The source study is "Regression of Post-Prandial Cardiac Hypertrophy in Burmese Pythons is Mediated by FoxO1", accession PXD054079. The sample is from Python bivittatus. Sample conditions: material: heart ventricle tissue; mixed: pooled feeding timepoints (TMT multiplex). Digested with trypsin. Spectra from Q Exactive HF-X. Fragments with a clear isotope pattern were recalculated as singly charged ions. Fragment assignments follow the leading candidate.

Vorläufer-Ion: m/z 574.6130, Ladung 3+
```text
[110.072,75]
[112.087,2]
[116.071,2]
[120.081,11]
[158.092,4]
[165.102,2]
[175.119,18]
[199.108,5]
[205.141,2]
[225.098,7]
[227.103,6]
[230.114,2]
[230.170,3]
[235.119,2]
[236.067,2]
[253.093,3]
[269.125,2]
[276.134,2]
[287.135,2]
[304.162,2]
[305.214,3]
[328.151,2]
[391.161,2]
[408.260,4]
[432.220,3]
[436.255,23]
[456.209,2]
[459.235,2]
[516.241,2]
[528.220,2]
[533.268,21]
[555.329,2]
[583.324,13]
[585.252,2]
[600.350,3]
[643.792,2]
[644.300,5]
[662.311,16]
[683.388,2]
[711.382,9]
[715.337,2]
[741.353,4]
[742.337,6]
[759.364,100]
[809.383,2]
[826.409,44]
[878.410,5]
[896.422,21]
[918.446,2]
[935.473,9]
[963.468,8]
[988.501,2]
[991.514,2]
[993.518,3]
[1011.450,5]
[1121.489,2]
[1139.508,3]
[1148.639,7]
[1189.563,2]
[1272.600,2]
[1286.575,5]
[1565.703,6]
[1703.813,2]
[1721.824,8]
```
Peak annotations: {"175.119": "y(1) +R", "304.162": "y(2) +E", "432.220": "y(3) +Q", "533.268": "y(4) +T", "662.311": "y(5) +E", "759.364": "y(6) +P", "896.422": "y(7) +H", "1011.450": "y(8) +N(+0.98)", "1139.508": "y(9) +Q", "1286.575": "y(10) +F", "643.792": "y(10)^2+", "436.255": "b(1) +(+304.21)-M", "583.324": "b(2) +F", "711.382": "b(3) +Q", "826.409": "b(4) +N(+0.98)", "963.468": "b(5) +H", "1189.563": "b(7) +PE", "158.092": "y(1)-NH3", "287.135": "y(2)-NH3", "516.241": "y(4)-NH3", "644.300": "y(5)-H2O", "741.353": "y(6)-H2O", "742.337": "y(6)-NH3", "878.410": "y(7)-H2O", "1121.489": "y(9)-H2O", "809.383": "b(4)-NH3", "1272.600": "b(8)-H2O", "408.260": "a(1)", "555.329": "a(2)", "683.388": "a(3)", "935.473": "a(5)", "1721.824": "precursor", "199.108": "int(PE-CO)", "225.098": "int(N(+0.98)H-CO)", "227.103": "int(PE)", "230.114": "int(TQ)", "235.119": "int(HP)", "253.093": "int(N(+0.98)H)", "276.134": "int(FQ)", "328.151": "int(PET)", "391.161": "int(FQN(+0.98))", "456.209": "int(PETQ)", "528.220": "int(FQN(+0.98)H)", "585.252": "int(PETQE)", "110.072": "imm H", "112.087": "imm R-NH3", "120.081": "imm F", "305.214": "whole tag"}
Call: (+304.21)-MFQN(+0.98)HPETQER - firm
Elemental formula: C67[13C]7H113N19[15N]2O24S; Calculated monoisotopic mass: 1720.8164 Da; Share of listed intensity explained: 92%; Backbone bonds with an ion: 10 of 10; From protein: Myoglobin (MB, A0A9F2N9H4); Location: 33-43; Species: Python bivittatus; Measured neutral mass: 1720.817 Da